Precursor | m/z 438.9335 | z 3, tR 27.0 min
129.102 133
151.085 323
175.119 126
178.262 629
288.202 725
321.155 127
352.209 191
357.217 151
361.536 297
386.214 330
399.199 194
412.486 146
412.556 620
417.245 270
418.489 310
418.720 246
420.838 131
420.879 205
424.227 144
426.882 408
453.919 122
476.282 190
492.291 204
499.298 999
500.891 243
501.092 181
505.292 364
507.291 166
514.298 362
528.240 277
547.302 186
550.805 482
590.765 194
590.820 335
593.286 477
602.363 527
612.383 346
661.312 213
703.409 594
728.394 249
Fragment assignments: [(175.119, "y1 +R"), (288.202, "y2 +L"), (417.245, "y3 +E"), (602.363, "y5 +GK"), (703.409, "y6 +T"), (352.209, "y6++"), (386.214, "b3 +RTQ"), (499.298, "b4 +I"), (612.383, "b5 +L"), (357.217, "b6++ +T"), (514.298, "b9++ +GKE"), (505.292, "b9-H2O++")]
Suggested sequence: RTQILTGKELR
Estimated confidence: secure, 99%
Next best: none
Mods: none
Monoisotopic mass: 1313.7779 Da
Error: +0.6 ppm
Intensity explained: 40%
Bonds covered: 7 of 10
Source protein: Integral membrane protein 2A (ITM2A, O43736)
Species: Homo sapiens
Stretches of unproven order: R1-Q3, G7-K8

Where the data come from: Sample species: Homo sapiens. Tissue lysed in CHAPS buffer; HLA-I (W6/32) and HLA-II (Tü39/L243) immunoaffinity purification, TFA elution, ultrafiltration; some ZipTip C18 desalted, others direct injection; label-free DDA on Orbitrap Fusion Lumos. Sample conditions: material: brain tumor tissue; clinical group: medulloblastoma; extract: HLA class I immunoprecipitation (W6/32). These peptides were analyzed without prior protease digestion. The measurements used Orbitrap Fusion Lumos as the mass spectrometer and CID for fragmentation.